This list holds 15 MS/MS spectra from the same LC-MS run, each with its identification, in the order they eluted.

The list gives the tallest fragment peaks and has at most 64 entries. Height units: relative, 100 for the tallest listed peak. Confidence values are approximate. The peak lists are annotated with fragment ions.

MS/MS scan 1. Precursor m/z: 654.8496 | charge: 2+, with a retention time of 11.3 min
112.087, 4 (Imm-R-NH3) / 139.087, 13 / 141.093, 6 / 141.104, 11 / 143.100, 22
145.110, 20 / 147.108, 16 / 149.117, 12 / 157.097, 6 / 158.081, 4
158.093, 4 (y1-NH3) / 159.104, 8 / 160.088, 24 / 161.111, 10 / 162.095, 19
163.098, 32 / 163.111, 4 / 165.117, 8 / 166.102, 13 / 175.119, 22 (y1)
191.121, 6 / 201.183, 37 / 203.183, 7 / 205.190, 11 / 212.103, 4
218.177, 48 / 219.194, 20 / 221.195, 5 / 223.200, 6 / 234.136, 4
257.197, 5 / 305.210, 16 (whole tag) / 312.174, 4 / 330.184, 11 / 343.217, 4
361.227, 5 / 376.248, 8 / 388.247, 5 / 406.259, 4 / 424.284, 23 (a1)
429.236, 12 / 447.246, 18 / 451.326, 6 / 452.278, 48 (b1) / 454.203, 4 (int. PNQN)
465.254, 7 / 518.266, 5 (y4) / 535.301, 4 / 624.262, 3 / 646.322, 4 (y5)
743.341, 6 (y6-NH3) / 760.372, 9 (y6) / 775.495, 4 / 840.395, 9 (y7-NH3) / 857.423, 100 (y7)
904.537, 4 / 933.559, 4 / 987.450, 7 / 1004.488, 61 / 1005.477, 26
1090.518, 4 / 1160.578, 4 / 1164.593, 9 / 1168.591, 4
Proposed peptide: [+304.2054]-FPNQNQTR [99%]
Cleavages seen: 5 of 7 | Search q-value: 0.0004

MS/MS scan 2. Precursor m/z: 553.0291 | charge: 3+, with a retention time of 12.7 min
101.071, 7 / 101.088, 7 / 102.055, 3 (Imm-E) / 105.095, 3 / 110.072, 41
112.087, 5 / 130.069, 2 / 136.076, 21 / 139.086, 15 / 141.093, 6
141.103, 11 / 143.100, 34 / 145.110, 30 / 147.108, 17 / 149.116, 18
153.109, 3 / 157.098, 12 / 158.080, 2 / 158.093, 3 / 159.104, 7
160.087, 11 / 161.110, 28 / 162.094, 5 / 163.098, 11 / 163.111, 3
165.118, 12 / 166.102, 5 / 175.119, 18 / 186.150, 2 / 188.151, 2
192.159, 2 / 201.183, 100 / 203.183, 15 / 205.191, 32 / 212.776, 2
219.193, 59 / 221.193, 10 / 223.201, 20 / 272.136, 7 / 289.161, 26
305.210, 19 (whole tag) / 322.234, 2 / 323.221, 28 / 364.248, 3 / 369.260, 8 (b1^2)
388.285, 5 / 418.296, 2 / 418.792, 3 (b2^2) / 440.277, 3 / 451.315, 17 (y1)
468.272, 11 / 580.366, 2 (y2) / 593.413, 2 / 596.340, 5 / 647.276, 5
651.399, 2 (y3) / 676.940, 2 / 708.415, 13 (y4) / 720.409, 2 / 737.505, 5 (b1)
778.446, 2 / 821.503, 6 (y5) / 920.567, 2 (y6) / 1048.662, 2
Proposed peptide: [+304.2054]-K[+304.2054]VLGAEK[+304.2054] [90%]
Cleavages seen: 6 of 6 | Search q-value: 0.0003

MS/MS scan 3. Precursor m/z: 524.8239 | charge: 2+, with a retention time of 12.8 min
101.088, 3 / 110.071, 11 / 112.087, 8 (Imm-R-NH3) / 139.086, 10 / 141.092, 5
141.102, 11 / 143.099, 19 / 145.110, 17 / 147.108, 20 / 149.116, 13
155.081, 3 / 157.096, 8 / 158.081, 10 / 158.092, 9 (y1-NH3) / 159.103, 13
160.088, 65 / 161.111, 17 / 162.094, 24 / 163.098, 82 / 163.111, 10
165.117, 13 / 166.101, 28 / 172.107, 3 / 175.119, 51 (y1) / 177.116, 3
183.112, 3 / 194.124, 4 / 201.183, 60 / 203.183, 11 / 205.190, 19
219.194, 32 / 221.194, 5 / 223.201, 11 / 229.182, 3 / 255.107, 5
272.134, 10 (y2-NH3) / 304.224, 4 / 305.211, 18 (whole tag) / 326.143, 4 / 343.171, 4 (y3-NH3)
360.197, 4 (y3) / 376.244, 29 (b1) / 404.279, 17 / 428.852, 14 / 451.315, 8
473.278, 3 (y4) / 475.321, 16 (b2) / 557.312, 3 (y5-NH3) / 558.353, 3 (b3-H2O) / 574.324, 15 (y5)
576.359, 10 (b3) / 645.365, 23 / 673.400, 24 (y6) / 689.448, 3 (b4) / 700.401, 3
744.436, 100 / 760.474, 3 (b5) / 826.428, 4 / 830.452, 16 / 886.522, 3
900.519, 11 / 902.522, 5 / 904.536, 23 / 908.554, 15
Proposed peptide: [+304.2054]-AVTIANR [99%]
Cleavages seen: 6 of 6 | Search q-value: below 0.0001

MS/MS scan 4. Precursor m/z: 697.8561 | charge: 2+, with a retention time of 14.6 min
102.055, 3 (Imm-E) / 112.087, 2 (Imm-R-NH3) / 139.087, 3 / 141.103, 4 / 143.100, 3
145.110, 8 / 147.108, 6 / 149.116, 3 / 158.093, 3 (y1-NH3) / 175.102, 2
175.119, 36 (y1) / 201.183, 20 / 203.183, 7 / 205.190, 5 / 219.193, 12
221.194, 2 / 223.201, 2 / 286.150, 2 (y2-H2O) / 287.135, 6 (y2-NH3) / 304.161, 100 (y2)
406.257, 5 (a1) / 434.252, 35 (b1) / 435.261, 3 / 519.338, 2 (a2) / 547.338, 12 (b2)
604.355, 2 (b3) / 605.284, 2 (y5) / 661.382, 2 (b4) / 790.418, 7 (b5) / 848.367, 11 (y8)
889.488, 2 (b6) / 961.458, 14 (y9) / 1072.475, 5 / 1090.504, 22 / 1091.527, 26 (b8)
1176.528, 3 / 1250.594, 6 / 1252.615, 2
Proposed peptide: [+304.2054]-ELGGEVSDER [99%]
Cleavages seen: 8 of 9 | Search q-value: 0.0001

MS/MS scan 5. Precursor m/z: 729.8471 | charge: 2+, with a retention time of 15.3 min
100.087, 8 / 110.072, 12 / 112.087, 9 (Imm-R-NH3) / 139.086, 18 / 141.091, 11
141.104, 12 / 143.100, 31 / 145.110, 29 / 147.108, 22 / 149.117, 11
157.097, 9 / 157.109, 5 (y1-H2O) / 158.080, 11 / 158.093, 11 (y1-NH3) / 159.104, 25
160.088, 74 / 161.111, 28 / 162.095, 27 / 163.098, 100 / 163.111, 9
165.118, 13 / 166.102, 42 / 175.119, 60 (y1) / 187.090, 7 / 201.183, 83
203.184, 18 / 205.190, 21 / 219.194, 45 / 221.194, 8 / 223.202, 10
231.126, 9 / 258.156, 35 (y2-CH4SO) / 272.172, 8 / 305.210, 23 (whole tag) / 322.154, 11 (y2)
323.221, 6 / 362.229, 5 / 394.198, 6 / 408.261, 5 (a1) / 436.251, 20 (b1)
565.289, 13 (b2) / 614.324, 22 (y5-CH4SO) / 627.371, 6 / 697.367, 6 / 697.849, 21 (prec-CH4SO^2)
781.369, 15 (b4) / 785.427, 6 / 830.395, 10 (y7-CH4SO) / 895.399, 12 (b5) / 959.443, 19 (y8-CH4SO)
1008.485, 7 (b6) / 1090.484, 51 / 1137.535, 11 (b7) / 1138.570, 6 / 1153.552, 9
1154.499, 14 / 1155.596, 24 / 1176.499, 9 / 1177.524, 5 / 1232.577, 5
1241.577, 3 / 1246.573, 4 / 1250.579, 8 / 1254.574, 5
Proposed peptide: [+304.2054]-METDNLEM[+15.9949]R [90%]
Cleavages seen: 7 of 8 | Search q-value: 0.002

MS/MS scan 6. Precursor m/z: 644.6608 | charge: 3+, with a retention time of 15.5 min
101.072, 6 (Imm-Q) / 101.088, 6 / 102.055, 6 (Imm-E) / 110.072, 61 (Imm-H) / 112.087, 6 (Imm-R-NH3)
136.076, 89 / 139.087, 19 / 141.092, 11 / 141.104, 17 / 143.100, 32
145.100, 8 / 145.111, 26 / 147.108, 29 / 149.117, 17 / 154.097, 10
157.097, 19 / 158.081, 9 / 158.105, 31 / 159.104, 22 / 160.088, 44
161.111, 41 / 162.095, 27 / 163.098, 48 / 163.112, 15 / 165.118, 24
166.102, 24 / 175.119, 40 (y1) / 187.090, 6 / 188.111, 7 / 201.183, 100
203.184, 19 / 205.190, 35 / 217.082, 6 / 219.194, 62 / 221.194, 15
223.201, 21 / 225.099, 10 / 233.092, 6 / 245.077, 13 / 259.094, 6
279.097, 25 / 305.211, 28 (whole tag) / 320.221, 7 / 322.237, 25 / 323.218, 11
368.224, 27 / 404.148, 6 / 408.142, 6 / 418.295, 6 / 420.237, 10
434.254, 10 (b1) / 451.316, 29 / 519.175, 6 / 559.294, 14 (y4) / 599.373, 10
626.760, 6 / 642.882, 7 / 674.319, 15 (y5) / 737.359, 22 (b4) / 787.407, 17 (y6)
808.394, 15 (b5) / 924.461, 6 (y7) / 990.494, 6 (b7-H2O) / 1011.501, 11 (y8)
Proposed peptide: [+304.2054]-ESTDAISHLDQQQR [99%]
Cleavages seen: 9 of 13 | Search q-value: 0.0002

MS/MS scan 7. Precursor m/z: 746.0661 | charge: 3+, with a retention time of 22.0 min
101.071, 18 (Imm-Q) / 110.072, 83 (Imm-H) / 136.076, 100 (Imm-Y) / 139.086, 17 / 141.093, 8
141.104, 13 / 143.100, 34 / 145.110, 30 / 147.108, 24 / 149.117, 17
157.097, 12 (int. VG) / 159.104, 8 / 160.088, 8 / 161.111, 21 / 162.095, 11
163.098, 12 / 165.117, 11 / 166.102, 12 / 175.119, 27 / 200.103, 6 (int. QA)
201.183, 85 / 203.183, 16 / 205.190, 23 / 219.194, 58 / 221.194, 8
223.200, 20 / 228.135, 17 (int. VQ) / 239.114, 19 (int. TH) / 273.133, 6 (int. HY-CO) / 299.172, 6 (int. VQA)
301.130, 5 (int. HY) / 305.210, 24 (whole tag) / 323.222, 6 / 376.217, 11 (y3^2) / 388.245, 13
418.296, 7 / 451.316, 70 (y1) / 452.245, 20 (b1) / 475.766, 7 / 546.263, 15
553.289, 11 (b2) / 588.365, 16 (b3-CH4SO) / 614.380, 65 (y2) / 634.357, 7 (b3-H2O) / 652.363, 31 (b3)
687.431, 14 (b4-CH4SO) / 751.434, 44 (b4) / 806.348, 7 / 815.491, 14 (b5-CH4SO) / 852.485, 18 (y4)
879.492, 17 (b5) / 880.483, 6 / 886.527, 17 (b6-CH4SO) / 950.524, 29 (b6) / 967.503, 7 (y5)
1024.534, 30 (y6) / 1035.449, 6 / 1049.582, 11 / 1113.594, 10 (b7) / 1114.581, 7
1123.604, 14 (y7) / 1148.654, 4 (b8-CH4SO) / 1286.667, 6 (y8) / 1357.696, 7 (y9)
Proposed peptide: [+304.2054]-M[+15.9949]TVVQAYVGDTHYK[+304.2054] [99%]
Cleavages seen: 13 of 13 | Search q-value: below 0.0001

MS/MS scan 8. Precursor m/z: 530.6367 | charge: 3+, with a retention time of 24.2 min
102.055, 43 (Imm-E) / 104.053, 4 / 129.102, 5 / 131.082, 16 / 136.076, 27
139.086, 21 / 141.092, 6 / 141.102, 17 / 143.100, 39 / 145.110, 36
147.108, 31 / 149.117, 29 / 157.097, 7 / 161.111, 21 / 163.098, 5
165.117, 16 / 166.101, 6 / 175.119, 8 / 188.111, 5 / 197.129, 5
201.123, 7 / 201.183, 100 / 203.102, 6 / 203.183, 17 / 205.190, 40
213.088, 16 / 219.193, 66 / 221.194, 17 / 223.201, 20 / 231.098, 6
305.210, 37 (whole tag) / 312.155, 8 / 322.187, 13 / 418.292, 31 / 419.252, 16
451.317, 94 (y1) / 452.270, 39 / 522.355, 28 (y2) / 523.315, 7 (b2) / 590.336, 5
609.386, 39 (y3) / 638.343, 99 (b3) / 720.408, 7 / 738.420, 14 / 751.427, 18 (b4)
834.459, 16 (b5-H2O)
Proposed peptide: [+304.2054]-FADLTESAK[+304.2054] [99%]
Cleavages seen: 6 of 8 | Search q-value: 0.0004

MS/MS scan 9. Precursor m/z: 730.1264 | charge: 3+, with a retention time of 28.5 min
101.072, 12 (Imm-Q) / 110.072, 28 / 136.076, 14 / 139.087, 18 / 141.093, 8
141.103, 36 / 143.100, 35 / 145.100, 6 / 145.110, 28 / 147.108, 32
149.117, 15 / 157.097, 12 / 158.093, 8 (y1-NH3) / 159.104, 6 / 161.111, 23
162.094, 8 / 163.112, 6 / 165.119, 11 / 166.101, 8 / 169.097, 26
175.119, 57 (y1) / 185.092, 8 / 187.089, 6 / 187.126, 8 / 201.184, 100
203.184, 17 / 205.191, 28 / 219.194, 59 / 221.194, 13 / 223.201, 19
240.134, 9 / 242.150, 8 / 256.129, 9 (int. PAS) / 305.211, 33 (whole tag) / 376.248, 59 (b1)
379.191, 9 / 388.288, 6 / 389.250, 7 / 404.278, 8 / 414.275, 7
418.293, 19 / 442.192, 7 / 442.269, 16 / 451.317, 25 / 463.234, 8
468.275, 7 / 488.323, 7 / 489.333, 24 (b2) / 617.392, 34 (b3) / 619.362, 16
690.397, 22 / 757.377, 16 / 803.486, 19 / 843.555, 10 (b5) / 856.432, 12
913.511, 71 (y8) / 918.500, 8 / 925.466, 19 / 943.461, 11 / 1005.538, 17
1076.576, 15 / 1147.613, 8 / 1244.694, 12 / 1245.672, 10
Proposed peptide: [+304.2054]-AIQIIK[+304.2054]PASILQER [90%]
Cleavages seen: 6 of 13 | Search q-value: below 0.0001

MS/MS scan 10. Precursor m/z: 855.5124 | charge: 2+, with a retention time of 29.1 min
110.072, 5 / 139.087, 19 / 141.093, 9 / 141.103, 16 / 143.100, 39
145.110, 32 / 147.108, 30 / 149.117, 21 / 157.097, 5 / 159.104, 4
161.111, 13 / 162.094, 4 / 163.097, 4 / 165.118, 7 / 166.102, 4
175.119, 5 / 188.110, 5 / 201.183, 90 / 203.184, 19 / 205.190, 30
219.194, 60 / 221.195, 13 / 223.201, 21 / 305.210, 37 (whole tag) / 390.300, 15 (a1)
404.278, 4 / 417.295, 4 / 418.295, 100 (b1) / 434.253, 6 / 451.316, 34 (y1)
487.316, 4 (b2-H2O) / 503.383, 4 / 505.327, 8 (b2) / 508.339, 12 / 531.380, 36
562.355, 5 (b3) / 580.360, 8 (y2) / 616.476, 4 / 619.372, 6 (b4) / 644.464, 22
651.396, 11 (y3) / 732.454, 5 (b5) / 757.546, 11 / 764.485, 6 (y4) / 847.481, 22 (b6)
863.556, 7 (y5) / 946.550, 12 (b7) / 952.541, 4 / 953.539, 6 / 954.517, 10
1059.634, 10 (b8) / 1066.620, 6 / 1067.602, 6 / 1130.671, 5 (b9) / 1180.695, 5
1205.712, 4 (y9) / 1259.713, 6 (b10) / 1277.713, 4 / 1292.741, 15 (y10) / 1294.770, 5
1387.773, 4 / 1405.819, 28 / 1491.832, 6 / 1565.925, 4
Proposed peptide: [+304.2054]-ISGGLDVLAEK[+304.2054] [99%]
Cleavages seen: 10 of 10 | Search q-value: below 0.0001

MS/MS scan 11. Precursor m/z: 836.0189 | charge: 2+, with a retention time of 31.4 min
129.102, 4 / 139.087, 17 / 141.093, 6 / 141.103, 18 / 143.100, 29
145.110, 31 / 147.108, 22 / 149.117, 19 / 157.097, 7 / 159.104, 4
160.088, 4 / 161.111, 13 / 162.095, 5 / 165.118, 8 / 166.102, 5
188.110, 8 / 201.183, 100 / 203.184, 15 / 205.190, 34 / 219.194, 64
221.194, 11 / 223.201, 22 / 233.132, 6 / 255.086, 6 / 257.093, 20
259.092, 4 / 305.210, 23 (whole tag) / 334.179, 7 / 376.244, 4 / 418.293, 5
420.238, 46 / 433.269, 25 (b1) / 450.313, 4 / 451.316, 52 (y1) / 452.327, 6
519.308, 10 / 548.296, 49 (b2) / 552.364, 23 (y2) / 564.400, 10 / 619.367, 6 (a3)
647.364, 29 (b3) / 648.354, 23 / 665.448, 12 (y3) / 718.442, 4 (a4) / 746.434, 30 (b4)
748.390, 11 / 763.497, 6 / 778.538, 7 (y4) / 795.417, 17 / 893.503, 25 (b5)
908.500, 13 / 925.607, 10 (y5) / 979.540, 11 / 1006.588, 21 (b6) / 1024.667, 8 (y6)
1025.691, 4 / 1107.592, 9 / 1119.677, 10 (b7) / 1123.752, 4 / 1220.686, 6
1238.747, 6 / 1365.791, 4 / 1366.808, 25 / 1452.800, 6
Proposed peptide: [+304.2054]-QDVVFLITK[+304.2054] [99%]
Cleavages seen: 8 of 8 | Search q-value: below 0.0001
Further peaks fit a co-eluting peptide: [+304.2054]-DVEFLAQLK[+304.2054]/2 at m/z 836.00, with b2 519.308, y2 564.400, b3 648.354, y4 763.497, b4 795.417, b5 908.500, b6 979.540, b7 1107.592, b8 1220.686

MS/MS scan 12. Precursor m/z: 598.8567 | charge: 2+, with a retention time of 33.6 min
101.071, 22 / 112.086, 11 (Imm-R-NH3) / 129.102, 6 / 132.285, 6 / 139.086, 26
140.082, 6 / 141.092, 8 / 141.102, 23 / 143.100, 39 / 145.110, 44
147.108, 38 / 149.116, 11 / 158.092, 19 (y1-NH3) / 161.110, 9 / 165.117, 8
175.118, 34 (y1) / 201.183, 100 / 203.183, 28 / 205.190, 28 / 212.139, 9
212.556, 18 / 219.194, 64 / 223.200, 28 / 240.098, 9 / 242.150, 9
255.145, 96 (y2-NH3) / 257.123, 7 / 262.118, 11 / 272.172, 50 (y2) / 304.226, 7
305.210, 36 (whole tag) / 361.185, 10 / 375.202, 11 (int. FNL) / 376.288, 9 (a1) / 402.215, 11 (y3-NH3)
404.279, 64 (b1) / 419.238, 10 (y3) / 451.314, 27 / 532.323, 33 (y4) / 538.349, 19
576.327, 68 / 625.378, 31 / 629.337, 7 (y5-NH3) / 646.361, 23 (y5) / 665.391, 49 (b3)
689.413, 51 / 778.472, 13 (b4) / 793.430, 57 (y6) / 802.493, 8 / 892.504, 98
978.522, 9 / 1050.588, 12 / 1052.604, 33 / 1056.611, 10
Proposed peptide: [+304.2054]-VFNLFPR [99%]
Cleavages seen: 6 of 6 | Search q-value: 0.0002
Further peaks fit a co-eluting peptide: [+304.2054]-AAEILQQLSSK[+304.2054]/3 at m/z 599.36, with y1 451.314, y2 538.349, b3 576.327, y3 625.378, b4 689.413, b5 802.493

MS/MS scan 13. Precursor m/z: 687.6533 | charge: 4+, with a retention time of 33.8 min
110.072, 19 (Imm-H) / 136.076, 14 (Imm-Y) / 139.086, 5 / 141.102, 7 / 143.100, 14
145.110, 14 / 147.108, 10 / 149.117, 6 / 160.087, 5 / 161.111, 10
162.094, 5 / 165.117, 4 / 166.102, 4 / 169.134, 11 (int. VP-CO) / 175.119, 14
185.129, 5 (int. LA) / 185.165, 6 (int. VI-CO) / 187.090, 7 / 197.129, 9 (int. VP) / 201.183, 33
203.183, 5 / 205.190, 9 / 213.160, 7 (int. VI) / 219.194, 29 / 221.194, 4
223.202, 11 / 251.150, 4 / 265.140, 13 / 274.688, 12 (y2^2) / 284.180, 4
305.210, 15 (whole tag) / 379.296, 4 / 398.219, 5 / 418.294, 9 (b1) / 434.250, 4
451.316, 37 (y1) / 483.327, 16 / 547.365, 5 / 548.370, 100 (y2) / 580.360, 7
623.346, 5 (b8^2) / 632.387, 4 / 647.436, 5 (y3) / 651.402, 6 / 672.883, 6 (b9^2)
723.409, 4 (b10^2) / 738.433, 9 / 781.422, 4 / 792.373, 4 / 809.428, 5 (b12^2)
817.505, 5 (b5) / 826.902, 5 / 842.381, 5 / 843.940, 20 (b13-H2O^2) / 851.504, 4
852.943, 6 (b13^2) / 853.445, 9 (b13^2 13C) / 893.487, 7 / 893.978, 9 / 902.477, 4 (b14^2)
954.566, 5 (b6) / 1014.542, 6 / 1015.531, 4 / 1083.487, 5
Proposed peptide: [+304.2054]-LNTLAHYQVTDGSVIALVPK[+304.2054] [99%]
Cleavages seen: 12 of 19 | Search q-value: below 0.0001

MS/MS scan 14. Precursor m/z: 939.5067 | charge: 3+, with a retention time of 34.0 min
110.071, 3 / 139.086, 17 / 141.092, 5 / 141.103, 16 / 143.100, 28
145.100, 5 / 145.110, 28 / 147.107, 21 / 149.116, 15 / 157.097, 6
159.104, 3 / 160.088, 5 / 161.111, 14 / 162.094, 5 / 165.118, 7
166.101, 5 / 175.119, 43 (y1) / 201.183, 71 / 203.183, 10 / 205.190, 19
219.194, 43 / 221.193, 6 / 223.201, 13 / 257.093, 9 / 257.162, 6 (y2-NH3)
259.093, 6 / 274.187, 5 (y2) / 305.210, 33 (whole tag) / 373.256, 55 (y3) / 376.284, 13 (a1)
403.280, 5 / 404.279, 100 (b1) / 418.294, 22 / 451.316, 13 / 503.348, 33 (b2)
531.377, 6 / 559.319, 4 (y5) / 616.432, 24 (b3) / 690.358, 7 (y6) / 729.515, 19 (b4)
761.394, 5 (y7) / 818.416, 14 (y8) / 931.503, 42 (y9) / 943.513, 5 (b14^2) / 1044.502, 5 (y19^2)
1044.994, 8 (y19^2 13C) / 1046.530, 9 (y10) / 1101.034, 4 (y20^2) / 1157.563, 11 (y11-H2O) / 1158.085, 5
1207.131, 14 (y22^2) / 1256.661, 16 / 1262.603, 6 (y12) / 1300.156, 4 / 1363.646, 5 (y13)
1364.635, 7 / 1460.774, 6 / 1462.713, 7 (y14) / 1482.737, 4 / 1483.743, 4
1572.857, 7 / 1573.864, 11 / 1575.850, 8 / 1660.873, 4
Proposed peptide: [+304.2054]-VVILPDRQEVTSEDLGAMADVVR [99%]
Cleavages seen: 16 of 22 | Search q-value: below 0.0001

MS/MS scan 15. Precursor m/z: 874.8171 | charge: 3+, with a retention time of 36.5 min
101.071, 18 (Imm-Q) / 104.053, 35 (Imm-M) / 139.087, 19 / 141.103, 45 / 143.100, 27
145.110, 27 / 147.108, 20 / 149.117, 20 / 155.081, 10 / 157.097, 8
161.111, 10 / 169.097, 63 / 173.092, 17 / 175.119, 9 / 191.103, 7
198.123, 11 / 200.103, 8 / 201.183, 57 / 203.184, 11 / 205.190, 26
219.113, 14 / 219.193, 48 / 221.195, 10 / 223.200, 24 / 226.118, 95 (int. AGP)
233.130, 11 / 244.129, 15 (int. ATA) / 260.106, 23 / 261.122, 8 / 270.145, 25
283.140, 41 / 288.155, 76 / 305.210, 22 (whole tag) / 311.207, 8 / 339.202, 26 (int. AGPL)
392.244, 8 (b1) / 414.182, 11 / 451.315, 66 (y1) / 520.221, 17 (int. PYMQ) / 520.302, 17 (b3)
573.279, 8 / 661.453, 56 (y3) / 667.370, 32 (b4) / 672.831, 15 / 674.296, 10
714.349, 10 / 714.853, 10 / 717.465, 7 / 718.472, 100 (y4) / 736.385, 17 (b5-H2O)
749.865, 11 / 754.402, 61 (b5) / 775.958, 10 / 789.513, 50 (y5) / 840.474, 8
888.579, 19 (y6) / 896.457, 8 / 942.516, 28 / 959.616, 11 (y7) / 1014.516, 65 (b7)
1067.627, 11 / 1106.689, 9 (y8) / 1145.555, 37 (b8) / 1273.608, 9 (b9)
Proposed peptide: [+304.2054]-SGAFSPYMQATAFAVAGPLK[+304.2054] [90%]
Cleavages seen: 14 of 19 | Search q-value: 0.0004

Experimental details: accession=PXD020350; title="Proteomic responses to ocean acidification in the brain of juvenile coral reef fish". The biological source of the sample is Acanthochromis polyacanthus. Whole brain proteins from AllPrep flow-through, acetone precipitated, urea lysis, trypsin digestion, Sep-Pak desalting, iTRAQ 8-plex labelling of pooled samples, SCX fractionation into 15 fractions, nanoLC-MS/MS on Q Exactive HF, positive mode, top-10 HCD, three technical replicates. Experimental condition: material: whole brain; time: juvenile, 5 weeks old; extract: protein, tryptic peptides, SCX fractionated; mixed channels: control and elevated CO2 (short-term, long-term, inter-generational) for sensitive and tolerant parental phenotypes. The proteins underwent trypsin digestion. Run on Q Exactive HF.